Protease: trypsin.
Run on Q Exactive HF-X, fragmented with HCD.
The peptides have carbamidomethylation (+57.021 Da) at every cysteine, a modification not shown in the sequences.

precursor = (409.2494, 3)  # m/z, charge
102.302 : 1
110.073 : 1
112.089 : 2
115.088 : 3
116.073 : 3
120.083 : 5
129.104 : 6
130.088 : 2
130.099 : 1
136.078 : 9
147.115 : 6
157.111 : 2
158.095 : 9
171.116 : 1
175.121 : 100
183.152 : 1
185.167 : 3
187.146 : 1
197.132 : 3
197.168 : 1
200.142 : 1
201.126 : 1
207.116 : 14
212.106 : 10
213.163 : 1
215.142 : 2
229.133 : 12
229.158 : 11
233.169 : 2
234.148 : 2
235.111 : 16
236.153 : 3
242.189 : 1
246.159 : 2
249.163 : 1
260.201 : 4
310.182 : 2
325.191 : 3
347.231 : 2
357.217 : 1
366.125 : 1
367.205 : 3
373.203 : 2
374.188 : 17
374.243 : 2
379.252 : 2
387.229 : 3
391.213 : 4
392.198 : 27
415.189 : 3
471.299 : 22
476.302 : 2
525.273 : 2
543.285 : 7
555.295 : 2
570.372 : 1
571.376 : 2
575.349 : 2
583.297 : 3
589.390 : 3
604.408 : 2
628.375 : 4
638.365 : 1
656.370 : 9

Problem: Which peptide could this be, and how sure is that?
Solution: KIADDLVPNIK 0.99

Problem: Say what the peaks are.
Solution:
ion	m/z
y1	147.115
y2	260.201
y3	374.243
y4	471.299
y4²⁺	236.153
y5	570.372
b2	242.189
b5	543.285
b6	656.370
y1-H2O	129.104
y1-NH3	130.088
y3-NH3	357.217
b5-H2O	525.273
b6-H2O	638.365
a6	628.375

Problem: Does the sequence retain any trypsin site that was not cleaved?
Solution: Missed cleavages: 1; C-terminal to K1.

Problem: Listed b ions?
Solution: b2, b5 and b6.

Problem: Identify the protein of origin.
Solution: Dihydroxyacetone kinase, N-terminal domain (dhaK, A0A2X0QPI5, Brochothrix thermosphacta), residues 175 to 185 (other genes whose proteins hold it: 1).

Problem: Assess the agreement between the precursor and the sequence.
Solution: Calculated m/z 409.2432 implies an error of +15.1 ppm.